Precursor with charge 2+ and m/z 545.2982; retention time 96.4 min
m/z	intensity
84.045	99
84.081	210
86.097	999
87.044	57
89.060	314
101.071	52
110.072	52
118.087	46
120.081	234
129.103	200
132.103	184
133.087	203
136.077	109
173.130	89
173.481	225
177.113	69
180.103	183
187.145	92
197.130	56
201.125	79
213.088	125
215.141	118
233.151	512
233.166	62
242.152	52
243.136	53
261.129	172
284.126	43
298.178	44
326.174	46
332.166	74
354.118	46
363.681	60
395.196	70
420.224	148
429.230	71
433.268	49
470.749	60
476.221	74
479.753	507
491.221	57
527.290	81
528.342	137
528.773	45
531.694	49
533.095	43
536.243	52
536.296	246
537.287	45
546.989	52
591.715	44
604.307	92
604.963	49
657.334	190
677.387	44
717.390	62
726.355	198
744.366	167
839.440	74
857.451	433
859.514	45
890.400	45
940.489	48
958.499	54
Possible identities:
* LM(+15.99)APDISLTL [98%]
Molecular formula: C48H84N10O16S
Theoretical neutral mass: 1088.5787 Da
Precursor error: +2.8 ppm
Cleavages seen: 6 of 9
Taxon: Homo sapiens
Neutral mass: 1088.582 Da
Peak annotations:
86.10 immonium L/I
132.10 y1
173.13 internal IS-CO
197.13 b2-CH4SO
201.13 internal IS
213.09 internal PD
215.14 y2-H2O
233.15 y2
261.13 b2
284.13 internal APD
326.17 internal PDI
332.17 b3
433.27 y4
528.34 y5-H2O
536.30 precursor-H2O(2+)
657.33 b6
726.36 b7-H2O
744.37 b7
839.44 b8-H2O
857.45 b8
940.49 b9-H2O
958.50 b9

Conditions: organism=Homo sapiens. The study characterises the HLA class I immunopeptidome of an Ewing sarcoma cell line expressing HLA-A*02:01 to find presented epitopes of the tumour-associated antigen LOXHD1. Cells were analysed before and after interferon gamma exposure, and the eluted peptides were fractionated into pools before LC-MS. Recorded for this sample: run type: fraction series; strain: SK-N-MC expressing HLA-A*02:01; material: cells; health: Ewing sarcoma; treatment: interferon gamma; dose: 100 IU/mL; time: 24 h; extract: HLA class I peptides (bb7.2 immunoprecipitation); fraction: 3. The spectra come from peptides that were not subjected to protease digestion. The instrument in this experiment was Orbitrap Fusion; ions were fragmented by HCD.